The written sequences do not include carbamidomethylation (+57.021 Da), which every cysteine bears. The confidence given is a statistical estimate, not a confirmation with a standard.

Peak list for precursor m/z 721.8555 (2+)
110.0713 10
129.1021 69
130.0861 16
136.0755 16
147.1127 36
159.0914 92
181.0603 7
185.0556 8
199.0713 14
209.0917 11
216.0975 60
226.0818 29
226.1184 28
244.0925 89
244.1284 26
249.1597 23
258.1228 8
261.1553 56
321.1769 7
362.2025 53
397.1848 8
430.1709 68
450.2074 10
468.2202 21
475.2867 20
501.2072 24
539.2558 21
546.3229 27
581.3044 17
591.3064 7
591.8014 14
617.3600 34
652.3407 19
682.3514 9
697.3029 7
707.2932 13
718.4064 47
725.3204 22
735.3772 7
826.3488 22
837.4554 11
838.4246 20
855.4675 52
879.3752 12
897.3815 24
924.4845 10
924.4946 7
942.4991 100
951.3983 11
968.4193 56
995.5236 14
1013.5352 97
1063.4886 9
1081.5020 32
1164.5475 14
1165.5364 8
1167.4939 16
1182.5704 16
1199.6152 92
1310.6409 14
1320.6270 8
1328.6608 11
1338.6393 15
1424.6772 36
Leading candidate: NEWASHTAALTNK (confidence 0.99)
PTMs: none
Molecular formula: C62H95N19O21
Mass error: +1.0 ppm
Explained intensity: 79%
Observed mass: 1441.696 Da
Order not fixed by the main ion series: none
Fragment assignments: [(147.1127, "y1"), (261.1553, "y2"), (362.2025, "y3"), (475.2867, "y4"), (546.3229, "y5"), (617.3600, "y6"), (718.4064, "y7"), (855.4675, "y8"), (942.4991, "y9"), (1013.5352, "y10"), (1199.6152, "y11"), (1328.6608, "y12"), (244.0925, "b2"), (430.1709, "b3"), (501.2072, "b4"), (826.3488, "b7"), (897.3815, "b8"), (968.4193, "b9"), (1081.5020, "b10"), (129.1021, "y1-H2O"), (130.0861, "y1-NH3"), (244.1284, "y2-NH3"), (837.4554, "y8-H2O"), (924.4946, "y9-H2O"), (995.5236, "y10-H2O"), (591.3064, "y11-H2O++"), (591.8014, "y11-NH3++"), (1310.6409, "y12-H2O"), (226.0818, "b2-H2O"), (707.2932, "b6-H2O"), (879.3752, "b8-H2O"), (951.3983, "b9-NH3"), (1063.4886, "b10-H2O"), (1164.5475, "b11-H2O"), (216.0975, "a2"), (258.1228, "internal WA"), (397.1848, "internal ASHT"), (110.0713, "immonium H"), (159.0914, "immonium W")]

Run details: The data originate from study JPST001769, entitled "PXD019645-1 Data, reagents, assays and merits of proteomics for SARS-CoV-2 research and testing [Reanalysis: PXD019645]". Proteolytic enzyme: trypsin. Mass spectrometer used: Orbitrap Fusion Lumos.